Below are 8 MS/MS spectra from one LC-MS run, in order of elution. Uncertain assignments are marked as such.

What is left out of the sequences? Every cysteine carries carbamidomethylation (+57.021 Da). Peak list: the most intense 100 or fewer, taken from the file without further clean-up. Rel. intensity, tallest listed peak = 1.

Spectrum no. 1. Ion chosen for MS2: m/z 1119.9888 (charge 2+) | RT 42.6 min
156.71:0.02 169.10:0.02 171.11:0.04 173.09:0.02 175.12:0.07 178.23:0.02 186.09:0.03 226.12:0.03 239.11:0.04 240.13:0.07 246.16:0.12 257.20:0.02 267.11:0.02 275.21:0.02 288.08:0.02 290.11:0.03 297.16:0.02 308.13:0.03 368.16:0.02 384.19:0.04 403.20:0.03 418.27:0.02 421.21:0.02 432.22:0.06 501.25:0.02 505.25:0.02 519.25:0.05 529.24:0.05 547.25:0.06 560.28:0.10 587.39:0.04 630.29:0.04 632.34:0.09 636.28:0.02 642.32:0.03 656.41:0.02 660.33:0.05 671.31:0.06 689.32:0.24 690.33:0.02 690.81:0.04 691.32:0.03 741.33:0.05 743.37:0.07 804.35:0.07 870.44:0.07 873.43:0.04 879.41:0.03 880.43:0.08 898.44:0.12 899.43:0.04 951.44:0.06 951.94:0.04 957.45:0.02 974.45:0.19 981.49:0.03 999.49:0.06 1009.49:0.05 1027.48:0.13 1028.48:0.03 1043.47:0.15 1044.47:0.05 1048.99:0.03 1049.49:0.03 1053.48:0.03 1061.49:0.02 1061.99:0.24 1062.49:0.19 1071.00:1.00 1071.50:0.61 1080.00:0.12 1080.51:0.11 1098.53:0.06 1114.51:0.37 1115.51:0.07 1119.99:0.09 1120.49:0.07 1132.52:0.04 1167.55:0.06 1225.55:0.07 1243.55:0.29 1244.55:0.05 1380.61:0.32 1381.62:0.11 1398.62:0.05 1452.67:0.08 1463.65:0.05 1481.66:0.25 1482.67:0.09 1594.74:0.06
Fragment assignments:
internal-GL 171.11
y1 175.12
internal-QG 186.09
internal-TH 239.11
b2 240.13
y2 246.16
internal-HE 267.11
internal-GSY-H2O 290.11
b3 297.16
internal-GSY 308.13
internal-THE 368.16
b4 384.19
internal-GSYL 421.21
y4 432.22
a5 519.25
b5-H2O 529.24
b5 547.25
y5 560.28
a6 632.34
b6-H2O 642.32
b6 660.33
y6-H2O 671.31
y6 689.32
y6 13C 690.33
y13-H3PO4++ 690.81
y14-H3PO4++ 741.33
b7-H2O 743.37
y7 804.35
a8 870.44
y16-H3PO4++ 879.41
b8-H2O 880.43
b8 898.44
b8 13C 899.43
y18-H3PO4++ 951.44
y18-H3PO4++ 13C 951.94
y9 974.45
a9 999.49
b9-H2O 1009.49
b9 1027.48
y10-H3PO4 1043.47
y10-H3PO4 13C 1044.47
prec-H3PO4++ 1071.00
prec-H3PO4++ 13C 1071.50
b10 1098.53
y11-H3PO4 1114.51
y11-H3PO4 13C 1115.51
prec++ 1119.99
prec++ 13C 1120.49
b11-H3PO4 1167.55
y12-H3PO4 1243.55
y12-H3PO4 13C 1244.55
y13-H3PO4 1380.61
y13-H3PO4 13C 1381.62
b14-H3PO4 1452.67
y14-H3PO4 1481.66
y14-H3PO4 13C 1482.67
y15-H3PO4 1594.74
Best hit: [Gln->pyro-Glu]-QKGSYLTHEAS[Phospho]GLDEQGEAR - near certain
Calculated monoisotopic mass: 2237.9590 Da; Protein: Cell adhesion molecule 4 (Cadm4, Q8R464)

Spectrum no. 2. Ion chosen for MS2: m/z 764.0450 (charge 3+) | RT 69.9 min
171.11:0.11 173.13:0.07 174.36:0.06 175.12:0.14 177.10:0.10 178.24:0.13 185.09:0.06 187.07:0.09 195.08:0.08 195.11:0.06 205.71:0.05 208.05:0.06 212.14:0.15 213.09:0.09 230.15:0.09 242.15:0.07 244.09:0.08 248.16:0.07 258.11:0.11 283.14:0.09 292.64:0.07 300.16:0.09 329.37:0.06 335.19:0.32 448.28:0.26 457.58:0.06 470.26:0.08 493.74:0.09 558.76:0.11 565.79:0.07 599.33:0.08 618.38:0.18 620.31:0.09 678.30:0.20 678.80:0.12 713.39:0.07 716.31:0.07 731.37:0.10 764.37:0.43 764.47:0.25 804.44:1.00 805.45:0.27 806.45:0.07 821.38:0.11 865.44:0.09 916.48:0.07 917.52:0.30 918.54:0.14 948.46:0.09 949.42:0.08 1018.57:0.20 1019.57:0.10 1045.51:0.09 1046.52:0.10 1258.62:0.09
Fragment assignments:
internal-LG 171.11
internal-GE 187.07
b2-H2O 212.14
b2 230.15
internal-GEG 244.09
y2 248.16
internal-GEA 258.11
internal-LGE 300.16
y3 335.19
y4 448.28
y6 618.38
b12-H2O++ 678.30
y8 804.44
y8 13C 805.45
y8 13C2 806.45
b9-H3PO4 916.48
y9 917.52
y10 1018.57
y10 13C 1019.57
Best hit: KTS[Phospho]KVGEGFEETLGEAVISTK - toss-up; KTS[Phospho]KVGEGFEETLGEAVLSTK - toss-up; KT[Phospho]SKVGEGFEETLGEAVISTK - long shot

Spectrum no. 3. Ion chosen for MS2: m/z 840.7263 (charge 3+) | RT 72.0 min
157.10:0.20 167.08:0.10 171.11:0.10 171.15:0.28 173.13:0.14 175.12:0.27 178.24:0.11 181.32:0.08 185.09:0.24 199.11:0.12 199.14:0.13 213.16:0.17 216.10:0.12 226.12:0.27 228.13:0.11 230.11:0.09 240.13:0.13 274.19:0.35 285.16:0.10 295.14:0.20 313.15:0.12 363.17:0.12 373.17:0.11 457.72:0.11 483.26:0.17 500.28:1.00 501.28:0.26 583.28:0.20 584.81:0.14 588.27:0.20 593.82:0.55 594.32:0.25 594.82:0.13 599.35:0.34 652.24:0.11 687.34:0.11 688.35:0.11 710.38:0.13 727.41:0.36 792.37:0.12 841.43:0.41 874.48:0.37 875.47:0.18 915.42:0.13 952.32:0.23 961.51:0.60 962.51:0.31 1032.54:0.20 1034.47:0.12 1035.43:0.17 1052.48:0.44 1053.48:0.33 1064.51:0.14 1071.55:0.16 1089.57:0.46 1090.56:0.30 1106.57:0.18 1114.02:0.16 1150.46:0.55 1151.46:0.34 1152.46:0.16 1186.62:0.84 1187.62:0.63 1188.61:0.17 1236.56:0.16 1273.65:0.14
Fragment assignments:
internal-PS-CO 157.10
internal-PS-H2O 167.08
a2 171.15
y1 175.12
internal-PS 185.09
b2 199.14
internal-GAS 216.10
internal-PGA 226.12
internal-QV 228.13
y2 274.19
internal-SPGA 313.15
internal-SFQ 363.17
y4-NH3 483.26
y4 500.28
y4 13C 501.28
y11-H2O++ 584.81
internal-PGASFQ 588.27
y11++ 593.82
y11++ 13C 594.32
y11++ 13C2 594.82
y5 599.35
y6-NH3 710.38
y6 727.41
y7 874.48
y8 961.51
y8 13C 962.51
y9 1032.54
b9 1035.43
b10-H3PO4 1052.48
b10-H3PO4 13C 1053.48
y10-H2O 1071.55
y10 1089.57
y10 13C 1090.56
b10 1150.46
b10 13C 1151.46
b10 13C2 1152.46
y11 1186.62
y11 13C 1187.62
y11 13C2 1188.61
b12-H3PO4 1236.56
y12 1273.65
Best hit: VVTTHS[Phospho]SGWDPSPGASFQVPEVR - long shot; VVTTHSS[Phospho]GWDPSPGASFQVPEVR - long shot; VVT[Phospho]THSSGWDPSPGASFQVPEVR - long shot; VVTT[Phospho]HSSGWDPSPGASFQVPEVR - long shot
Protein: MAP6 domain-containing protein 1 (Map6d1, Q14BB9)

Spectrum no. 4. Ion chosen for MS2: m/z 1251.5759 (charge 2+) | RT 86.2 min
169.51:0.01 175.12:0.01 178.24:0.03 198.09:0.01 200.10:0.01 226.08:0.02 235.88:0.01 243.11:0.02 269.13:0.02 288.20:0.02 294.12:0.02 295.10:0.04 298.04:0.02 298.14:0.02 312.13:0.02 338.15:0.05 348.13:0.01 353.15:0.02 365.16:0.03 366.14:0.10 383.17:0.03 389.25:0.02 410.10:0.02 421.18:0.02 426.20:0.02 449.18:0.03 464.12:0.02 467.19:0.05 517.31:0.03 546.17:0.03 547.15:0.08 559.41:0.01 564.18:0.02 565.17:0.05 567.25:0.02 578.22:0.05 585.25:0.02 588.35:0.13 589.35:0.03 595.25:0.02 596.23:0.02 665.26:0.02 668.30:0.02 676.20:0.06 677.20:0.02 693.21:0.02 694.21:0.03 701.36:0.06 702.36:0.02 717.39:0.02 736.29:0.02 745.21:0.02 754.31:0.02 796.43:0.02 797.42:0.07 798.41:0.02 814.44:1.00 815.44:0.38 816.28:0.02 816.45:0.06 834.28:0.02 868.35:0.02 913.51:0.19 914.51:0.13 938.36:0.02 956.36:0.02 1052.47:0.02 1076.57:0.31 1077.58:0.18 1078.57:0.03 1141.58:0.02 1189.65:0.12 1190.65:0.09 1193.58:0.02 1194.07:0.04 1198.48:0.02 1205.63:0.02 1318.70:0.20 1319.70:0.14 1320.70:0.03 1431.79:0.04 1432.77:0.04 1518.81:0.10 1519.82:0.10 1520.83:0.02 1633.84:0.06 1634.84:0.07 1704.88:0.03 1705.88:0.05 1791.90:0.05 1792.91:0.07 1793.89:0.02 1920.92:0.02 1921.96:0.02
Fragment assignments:
internal-AQ 200.10
b2-NH3 226.08
b2 243.11
y2 288.20
internal-PEA 298.14
b3-H3PO4 312.13
b4-H3PO4 383.17
y3 389.25
b3 410.10
internal-PEAQ 426.20
b4-NH3 464.12
y4 517.31
b5-H2O 564.18
b5-NH3 565.17
y5 588.35
y5 13C 589.35
b6-H2O 693.21
b6-NH3 694.21
y6 717.39
y7-H2O 796.43
y7-NH3 797.42
y7 814.44
y7 13C 815.44
y7 13C2 816.45
y8 913.51
y8 13C 914.51
y9 1076.57
y9 13C 1077.58
y9 13C2 1078.57
y10 1189.65
y10 13C 1190.65
y11 1318.70
y11 13C 1319.70
y11 13C2 1320.70
y12 1431.79
y13 1518.81
y13 13C 1519.82
y13 13C2 1520.83
y14 1633.84
y14 13C 1634.84
y15 1704.88
y15 13C 1705.88
y16 1791.90
y16 13C 1792.91
Best hit: QNS[Phospho]ATESADSIEIYVPEAQTRL - near certain
Calculated monoisotopic mass: 2501.1323 Da; Protein: Disks large-associated protein 4 (Dlgap4, B1AZP2)

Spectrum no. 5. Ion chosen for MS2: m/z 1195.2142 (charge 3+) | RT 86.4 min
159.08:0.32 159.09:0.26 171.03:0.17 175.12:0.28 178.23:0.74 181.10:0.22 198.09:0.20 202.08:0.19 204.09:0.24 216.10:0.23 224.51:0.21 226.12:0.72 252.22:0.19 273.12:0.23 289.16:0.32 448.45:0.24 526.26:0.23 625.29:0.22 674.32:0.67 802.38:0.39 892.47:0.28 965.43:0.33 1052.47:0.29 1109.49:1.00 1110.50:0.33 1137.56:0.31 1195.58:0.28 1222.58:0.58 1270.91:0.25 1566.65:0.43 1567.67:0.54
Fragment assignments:
b2 159.08
imm W 159.09
y1 175.12
b3-H2O 198.09
b3 216.10
internal-QP 226.12
internal-SGQ 273.12
y2 289.16
internal-PQSAAA 526.26
y6 674.32
y7 802.38
y9 1052.47
y10 1109.49
y10 13C 1110.50
y11 1222.58
Best hit: ASGQPQSAAASGDKAFEDWLNDDLGSYQGAQENR - very likely
Calculated monoisotopic mass: 3582.5884 Da; Protein: ADP-ribosylation factor GTPase-activating protein 1 (Arfgap1, Q9EPJ9)

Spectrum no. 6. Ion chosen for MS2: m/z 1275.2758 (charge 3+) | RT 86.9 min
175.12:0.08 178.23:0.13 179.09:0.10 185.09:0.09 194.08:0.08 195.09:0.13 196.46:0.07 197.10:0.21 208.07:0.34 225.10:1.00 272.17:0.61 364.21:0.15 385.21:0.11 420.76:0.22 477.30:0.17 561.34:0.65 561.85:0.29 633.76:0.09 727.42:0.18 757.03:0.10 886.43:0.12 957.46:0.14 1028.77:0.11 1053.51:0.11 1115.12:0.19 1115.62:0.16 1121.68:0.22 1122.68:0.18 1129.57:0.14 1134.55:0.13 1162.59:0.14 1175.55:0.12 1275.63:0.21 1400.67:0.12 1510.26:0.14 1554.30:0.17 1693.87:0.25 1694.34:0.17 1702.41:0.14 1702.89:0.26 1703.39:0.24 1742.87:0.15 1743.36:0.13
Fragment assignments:
y1 175.12
internal-PS 185.09
a2 197.10
b2 225.10
y2 272.17
y6++ 364.21
y7++ 420.76
y8++ 477.30
y10++ 561.34
y10++ 13C 561.85
y6 727.42
b10 1053.51
y10 1121.68
y10 13C 1122.68
Best hit: SHPSLSTTNQQMS[Phospho]PIIQSVGSTSSS[Phospho]PALLGIREPR - long shot; SHPS[Phospho]LSTTNQQMSPIIQSVGSTSSS[Phospho]PALLGIREPR - long shot; SHPSLS[Phospho]TTNQQMSPIIQSVGSTSSS[Phospho]PALLGIREPR - long shot; SHPSLSTTNQQMSPIIQS[Phospho]VGSTSSS[Phospho]PALLGIREPR - long shot

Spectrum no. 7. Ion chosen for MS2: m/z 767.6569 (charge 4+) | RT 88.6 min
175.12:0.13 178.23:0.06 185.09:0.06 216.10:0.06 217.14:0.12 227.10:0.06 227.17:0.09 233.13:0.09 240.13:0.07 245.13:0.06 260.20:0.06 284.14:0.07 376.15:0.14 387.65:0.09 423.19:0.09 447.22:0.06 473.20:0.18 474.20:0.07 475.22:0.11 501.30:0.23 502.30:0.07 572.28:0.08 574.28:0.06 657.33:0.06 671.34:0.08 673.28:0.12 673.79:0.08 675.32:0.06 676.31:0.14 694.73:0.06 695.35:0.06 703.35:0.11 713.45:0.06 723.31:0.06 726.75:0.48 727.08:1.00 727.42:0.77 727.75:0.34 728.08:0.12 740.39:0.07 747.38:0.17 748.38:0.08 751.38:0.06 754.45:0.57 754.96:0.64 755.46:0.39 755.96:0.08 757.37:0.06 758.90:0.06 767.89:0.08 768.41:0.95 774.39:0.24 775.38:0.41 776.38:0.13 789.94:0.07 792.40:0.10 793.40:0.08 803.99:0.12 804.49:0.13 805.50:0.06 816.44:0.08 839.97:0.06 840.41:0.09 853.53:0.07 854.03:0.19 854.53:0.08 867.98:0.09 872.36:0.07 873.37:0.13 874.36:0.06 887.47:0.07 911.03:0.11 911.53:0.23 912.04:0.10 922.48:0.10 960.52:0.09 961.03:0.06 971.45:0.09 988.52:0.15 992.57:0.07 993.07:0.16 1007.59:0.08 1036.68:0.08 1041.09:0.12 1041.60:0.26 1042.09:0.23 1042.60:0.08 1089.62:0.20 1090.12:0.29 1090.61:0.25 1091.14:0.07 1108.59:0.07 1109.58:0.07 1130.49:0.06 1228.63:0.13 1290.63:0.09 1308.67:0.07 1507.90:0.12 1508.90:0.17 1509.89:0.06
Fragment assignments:
b2-NH3 240.13
y2 260.20
internal-PYD 376.15
b6-NH3++ 387.65
internal-PPYD 473.20
y5 501.30
y5 13C 502.30
internal-PYDVV 574.28
internal-PPYDVV 671.34
b11-NH3++ 673.28
y7 713.45
y20+++ 726.75
y20+++ 13C 727.08
y20+++ 13C2 727.42
y20+++ 13C3 727.75
y14++ 754.45
y14++ 13C 754.96
y14++ 13C2 755.46
y14++ 13C3 755.96
b7-H3PO4 792.40
b7-H3PO4 13C 793.40
y15++ 803.99
y15++ 13C 804.49
y16++ 853.53
b7-H2O 872.36
y17++ 911.03
y17++ 13C 911.53
y17++ 13C2 912.04
y18++ 992.57
y18++ 13C 993.07
y10 1036.68
y19++ 1041.09
y19++ 13C 1041.60
y19++ 13C2 1042.09
y19++ 13C3 1042.60
y20++ 1089.62
y20++ 13C 1090.12
y20++ 13C2 1090.61
y14 1507.90
y14 13C 1508.90
Best hit: QKS[Phospho]TEHVPPYDVVPSMRPIILVGPSLK - toss-up; QKST[Phospho]EHVPPYDVVPSMRPIILVGPSLK - long shot
Protein: Voltage-dependent L-type calcium channel subunit beta-1 (Cacnb1, Q8R3Z5)

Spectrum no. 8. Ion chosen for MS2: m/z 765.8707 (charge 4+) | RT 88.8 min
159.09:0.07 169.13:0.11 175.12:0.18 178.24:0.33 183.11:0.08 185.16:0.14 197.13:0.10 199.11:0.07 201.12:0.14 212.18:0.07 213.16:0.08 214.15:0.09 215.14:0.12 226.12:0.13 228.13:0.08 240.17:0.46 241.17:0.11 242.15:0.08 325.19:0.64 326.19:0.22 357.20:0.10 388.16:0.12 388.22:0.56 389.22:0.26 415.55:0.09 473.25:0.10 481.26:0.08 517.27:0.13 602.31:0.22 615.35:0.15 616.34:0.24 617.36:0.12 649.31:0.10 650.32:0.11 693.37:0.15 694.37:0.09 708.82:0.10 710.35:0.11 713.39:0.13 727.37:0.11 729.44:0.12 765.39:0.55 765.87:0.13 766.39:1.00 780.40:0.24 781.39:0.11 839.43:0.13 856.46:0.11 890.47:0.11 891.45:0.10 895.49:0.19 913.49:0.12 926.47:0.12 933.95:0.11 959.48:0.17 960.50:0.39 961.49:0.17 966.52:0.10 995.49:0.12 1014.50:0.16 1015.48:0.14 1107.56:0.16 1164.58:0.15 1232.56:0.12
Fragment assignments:
y1 175.12
a2 214.15
b2 242.15
y6++ 357.20
y4 517.27
y5 616.34
b12-H2O++ 708.82
y6 713.39
prec++++ 765.87
b15++ 891.45
y8-H3PO4 895.49
y9-H3PO4 966.52
Best hit: QLAQEAHNIYHEFLSSQALS[Phospho]PVNIDR - toss-up; QLAQEAHNIY[Phospho]HEFLSSQALSPVNIDR - long shot; QLAQEAHNIYHEFLSS[Phospho]QALSPVNIDR - long shot; QLAQEAHNIYHEFLS[Phospho]SQALSPVNIDR - long shot
Protein: Regulator of G-protein signaling 14 (Rgs14, P97492)

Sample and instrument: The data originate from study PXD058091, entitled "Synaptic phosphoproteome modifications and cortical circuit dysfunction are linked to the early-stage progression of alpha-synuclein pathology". This one is from Mus musculus. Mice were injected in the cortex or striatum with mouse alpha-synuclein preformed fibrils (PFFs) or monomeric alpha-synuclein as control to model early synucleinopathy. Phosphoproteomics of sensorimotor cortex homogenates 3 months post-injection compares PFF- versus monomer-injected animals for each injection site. The sample: strain: C57; material: sensorimotor cortex homogenate; treatment: alpha-synuclein preformed fibrils; time: 3 months post-injection; extract: phosphopeptide enrichment (PolyMAC). Enzymatic digestion was performed using trypsin. Note that the data were acquired on Orbitrap Fusion Lumos with HCD fragmentation.